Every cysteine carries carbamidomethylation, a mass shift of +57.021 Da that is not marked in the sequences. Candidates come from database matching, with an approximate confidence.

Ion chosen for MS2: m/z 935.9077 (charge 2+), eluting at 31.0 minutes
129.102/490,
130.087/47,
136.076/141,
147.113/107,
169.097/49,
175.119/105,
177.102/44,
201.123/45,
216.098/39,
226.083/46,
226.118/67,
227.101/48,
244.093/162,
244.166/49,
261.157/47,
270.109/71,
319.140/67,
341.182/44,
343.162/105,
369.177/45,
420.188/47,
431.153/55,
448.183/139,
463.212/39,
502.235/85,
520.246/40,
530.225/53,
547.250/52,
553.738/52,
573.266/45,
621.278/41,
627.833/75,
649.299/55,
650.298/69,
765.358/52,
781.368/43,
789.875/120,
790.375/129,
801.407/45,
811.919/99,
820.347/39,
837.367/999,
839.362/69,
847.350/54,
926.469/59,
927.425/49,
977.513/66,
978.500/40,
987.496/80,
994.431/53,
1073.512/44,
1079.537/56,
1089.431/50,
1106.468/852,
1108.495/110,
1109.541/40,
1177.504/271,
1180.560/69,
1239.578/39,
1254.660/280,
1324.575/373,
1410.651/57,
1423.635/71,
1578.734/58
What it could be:
1) GFNEVFAPGDPNYCQR 90%
Mods: only the fixed ones
Calculated monoisotopic mass: 1869.8104 Da
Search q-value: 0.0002
Protein match: Sushi, von Willebrand factor type A, EGF and pentraxin domain-containing protein 1 (pdam_00014858, A0A3M6THX7)
Precursor neutral mass: 1869.801 Da
Ions assigned: 136.076 Y immonium; 169.097 int AP; 175.119 y1; 177.102 a2; 216.098 int NE-CO; 226.083 int NE-H2O; 226.118 int APG; 244.093 int NE; 270.109 int PGD; 319.140 b3; 343.162 int NEV; 420.188 a4; 431.153 b4-NH3; 448.183 b4; 463.212 y3; 530.225 b5-NH3; 547.250 b5; 553.738 y9(2+); 765.358 b7; 820.347 y6-NH3; 837.367 y6; 1106.468 y9; 1177.504 y10; 1324.575 y11; 1423.635 y12

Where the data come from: Sample species: Pocillopora acuta. Protease for the digest: trypsin. Instrument and fragmentation method: Q Exactive HF, HCD.